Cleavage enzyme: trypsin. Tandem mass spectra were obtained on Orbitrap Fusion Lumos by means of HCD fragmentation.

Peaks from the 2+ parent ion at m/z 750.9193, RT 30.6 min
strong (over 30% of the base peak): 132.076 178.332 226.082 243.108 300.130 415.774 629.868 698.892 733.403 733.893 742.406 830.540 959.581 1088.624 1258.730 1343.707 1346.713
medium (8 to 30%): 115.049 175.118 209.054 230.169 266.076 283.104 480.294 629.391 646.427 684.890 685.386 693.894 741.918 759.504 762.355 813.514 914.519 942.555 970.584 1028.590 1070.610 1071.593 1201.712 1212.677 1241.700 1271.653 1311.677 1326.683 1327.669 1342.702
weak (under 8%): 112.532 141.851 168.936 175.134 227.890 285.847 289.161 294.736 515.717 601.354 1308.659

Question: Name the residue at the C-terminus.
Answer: Arginine, symbol R.

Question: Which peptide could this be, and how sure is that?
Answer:
1) NQGIEEALK[+229.1629]NR (confidence 99%)

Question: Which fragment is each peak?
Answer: 742.406 precursor-NH3^2+, 1258.730 y9, 1088.624 y7, 243.108 b2, 300.130 b3, 959.581 y6, 226.082 b2-NH3, 830.540 y5, 629.868 y9^2+, 415.774 y5^2+, 1071.593 y7-NH3, 480.294 y6^2+, 942.555 y6-NH3, 283.104 b3-NH3, 175.118 y1, 230.169 whole tag, 693.894 y10^2+, 1241.700 y9-NH3, 813.514 y5-NH3, 1201.712 y8, 741.918 precursor-H2O^2+, 685.386 y10-NH3^2+, 629.391 y3-NH3, 1212.677 b9, 684.890 y10-H2O^2+, 759.504 y4, 1070.610 y7-H2O, 289.161 y2, 601.354 y8^2+

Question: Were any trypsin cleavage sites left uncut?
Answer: 1, after K9.

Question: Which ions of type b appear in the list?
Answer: b2, b3 and b9.

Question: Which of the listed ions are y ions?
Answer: y1, y2, y4, y5, y6, y7, y8, y9 and y10.

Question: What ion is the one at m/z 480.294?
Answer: m/z 480.294 represents y6^2+, namely the last 6 residues (EALKNR), charge 2+.